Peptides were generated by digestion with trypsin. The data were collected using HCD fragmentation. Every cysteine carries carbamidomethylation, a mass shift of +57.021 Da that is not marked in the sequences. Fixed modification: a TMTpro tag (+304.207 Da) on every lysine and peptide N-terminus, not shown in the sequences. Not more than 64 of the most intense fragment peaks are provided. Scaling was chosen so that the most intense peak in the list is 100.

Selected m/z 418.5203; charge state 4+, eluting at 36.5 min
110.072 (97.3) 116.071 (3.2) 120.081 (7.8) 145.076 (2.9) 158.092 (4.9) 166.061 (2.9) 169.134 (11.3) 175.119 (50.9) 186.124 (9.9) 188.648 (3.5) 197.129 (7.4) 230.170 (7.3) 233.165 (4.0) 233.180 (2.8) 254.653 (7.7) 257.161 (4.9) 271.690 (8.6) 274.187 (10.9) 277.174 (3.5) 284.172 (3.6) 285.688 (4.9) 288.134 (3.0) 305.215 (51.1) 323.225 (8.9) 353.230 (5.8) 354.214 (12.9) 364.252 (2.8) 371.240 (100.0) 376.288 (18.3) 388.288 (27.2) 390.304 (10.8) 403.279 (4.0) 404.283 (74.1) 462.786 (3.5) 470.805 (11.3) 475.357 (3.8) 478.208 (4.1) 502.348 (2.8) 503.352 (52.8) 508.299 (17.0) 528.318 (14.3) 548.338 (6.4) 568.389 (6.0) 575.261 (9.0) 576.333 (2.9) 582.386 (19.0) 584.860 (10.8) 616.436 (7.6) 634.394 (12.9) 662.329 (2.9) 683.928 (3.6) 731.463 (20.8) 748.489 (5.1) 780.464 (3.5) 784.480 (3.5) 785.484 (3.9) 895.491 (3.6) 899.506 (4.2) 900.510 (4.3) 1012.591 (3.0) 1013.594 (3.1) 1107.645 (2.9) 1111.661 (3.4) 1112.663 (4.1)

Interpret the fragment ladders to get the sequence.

The precursor ion at m/z 418.5203 carries charge 4+, so its neutral mass is 1670.052 Da.

y ions: C-terminus first, starting mass water plus a proton (19.018):
y1 175.119: +156.101 = R
y2 274.187: +99.068 = V
y3 371.240: +97.053 = P
y4 508.299: +137.059 = H
Difference between MH+ and the last y ion: 1162.76 = residues left unassigned

b ions read from the N-terminal end; the starting point is a proton (1.007):
b1 404.283: +403.276 = V with the terminal +304.21
b2 503.352: +99.069 = V
b3 616.436: +113.084 = L/I
b4 731.463: +115.027 = D

Between the cleavages of b 731.463 and y 508.299, by the precursor mass: 432.30 = K(+304.21)

Sequence matched: VVIDKHPVR (theoretical mass 1670.049 Da). The mass differences alone cannot distinguish L from I.

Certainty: very high, 99%
Fragment assignments: y1 = 175.119, y2 = 274.187, y3 = 371.240, y3 2+ = 186.124, y4 = 508.299, y4 2+ = 254.653, y5 2+ = 470.805, y6 2+ = 528.318, y7 2+ = 584.860, y8 2+ = 634.394, b1 = 404.283, b2 = 503.352, b3 = 616.436, b4 = 731.463, b5 2+ = 582.386, y1-NH3 = 158.092, y2-NH3 = 257.161, y3-H2O = 353.230, y3-NH3 = 354.214, a1 = 376.288, a2 = 475.357, internal PV-CO = 169.134, internal PV = 197.129, internal DK = 548.338, immonium H = 110.072, intact tag = 305.215